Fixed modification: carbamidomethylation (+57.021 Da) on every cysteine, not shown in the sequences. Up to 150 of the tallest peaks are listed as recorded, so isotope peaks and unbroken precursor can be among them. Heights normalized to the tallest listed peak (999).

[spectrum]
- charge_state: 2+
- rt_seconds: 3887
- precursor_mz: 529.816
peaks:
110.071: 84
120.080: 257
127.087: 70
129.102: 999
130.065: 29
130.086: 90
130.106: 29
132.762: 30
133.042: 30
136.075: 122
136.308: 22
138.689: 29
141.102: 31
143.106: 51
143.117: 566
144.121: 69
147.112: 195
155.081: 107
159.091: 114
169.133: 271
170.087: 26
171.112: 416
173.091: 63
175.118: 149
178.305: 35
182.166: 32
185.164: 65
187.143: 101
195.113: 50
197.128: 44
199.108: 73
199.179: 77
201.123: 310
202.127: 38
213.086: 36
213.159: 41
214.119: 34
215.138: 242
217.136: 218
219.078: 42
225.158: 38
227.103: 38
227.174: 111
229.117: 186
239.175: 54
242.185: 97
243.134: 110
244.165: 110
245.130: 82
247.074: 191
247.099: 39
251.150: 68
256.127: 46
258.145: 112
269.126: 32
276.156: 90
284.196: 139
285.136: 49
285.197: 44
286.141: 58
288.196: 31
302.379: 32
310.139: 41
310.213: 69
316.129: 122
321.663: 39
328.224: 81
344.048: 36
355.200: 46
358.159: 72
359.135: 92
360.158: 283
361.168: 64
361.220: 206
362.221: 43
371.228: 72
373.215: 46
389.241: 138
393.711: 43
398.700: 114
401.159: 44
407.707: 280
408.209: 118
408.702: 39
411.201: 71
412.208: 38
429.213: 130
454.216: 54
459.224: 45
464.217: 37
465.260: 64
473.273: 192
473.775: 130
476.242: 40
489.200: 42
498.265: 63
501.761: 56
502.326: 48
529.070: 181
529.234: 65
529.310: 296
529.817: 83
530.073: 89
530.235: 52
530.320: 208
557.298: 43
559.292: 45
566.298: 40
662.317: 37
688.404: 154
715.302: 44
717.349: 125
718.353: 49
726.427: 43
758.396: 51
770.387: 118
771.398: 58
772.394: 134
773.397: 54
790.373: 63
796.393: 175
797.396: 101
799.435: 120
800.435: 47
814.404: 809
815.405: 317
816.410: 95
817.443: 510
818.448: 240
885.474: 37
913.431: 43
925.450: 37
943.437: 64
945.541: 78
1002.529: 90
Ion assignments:
m/z 147.112: y_1+
m/z 276.156: y_2+
m/z 389.241: y_3+
m/z 502.326: y_4+
m/z 688.404: y_5+
m/z 817.443: y_6+
m/z 945.541: y_7+
m/z 473.273: y_7++
m/z 242.185: b_2+
m/z 371.228: b_3+
m/z 557.298: b_4+
m/z 129.102: y_1-H2O+
m/z 130.086: y_1-NH3+
m/z 258.145: y_2-H2O+
m/z 799.435: y_6-H2O+
m/z 225.158: b_2-NH3+
m/z 529.310: a_4+
m/z 529.817: prec++
m/z 159.091: immonium W
m/z 130.106: y_1-H2O+ 13C
m/z 473.775: y_7++ 13C
m/z 800.435: y_6-H2O+ 13C
m/z 818.448: y_6+ 13C
Top hit: LKEWLLEK
Match probability: 0.99
Calculated monoisotopic mass: 1057.6172 Da
Measured neutral mass: 1057.617 Da
Stretches of unproven order: none

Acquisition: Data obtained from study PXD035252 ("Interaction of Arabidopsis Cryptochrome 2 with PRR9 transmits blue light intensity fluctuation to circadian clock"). Organism: Arabidopsis thaliana. Sample details: genotype: PRR9:PRR9-GFP transgenic; material: seedlings; treatment: blue light 40 µmol m-2 s-1; time: 5 h blue light from ZT0 (ZT5); medium: MS medium with 3% sucrose; extract: GFP-Trap immunoprecipitation of PRR9-GFP, on-bead trypsin digest. enzyme=trypsin. The instrument was Orbitrap Fusion Lumos, and the fragmentation method was HCD.